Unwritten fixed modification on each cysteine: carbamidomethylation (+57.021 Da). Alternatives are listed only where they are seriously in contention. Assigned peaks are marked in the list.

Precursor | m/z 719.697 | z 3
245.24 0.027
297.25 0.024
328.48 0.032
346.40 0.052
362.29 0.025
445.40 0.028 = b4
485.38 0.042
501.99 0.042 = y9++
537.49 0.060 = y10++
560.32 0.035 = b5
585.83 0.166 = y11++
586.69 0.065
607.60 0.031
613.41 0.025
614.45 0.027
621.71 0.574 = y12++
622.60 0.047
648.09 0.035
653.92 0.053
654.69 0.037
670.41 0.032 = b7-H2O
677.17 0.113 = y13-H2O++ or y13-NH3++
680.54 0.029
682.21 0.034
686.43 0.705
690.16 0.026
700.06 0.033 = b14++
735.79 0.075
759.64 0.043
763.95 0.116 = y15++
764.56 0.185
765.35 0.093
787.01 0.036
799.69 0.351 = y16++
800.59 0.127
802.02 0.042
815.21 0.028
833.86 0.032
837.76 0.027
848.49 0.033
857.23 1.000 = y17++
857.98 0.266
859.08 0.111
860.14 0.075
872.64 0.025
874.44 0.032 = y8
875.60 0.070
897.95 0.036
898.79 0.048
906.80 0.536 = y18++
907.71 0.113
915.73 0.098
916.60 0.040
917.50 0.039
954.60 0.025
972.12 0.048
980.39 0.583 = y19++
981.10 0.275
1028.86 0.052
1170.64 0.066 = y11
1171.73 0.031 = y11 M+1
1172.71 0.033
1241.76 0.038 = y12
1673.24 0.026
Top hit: TPFVDAGVEAPAKDNCPAVAK (0.99)
Mods: only the fixed ones
Chemical formula: C94H149N25O31S
Calculated monoisotopic mass: 2156.0572 Da
Explained intensity: 53%
Backbone bonds with an ion: 11 of 20
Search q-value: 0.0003
Precursor neutral mass: 2156.069 Da
Residues the ladder does not order: T1-P2, G7-E9, N15-K21

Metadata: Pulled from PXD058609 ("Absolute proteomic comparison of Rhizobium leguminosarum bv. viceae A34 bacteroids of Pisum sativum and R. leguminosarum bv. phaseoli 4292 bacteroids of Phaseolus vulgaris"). Bacteroid proteomes of near isogenic Rhizobium leguminosarum strains were compared between pea nodules (bv. viciae A34) and common bean nodules (bv. phaseoli 4292). Absolute protein abundance was measured with a Hi3 spike-in standard, using three biological replicates each run three times. Bacteroids purified from nodules, proteins acetone-precipitated, reduced, alkylated, digested with trypsin/Lys-C, spiked with Hi3 Phos B standard; nanoACQUITY UPLC 100 min gradient, LTQ-Orbitrap. Sample conditions: material: root nodule bacteroids. The peptides come from proteins digested with trypsin. The instrument was LTQ Orbitrap, and the fragmentation method was CID. Expect fragment mass errors of up to 0.5 m/z.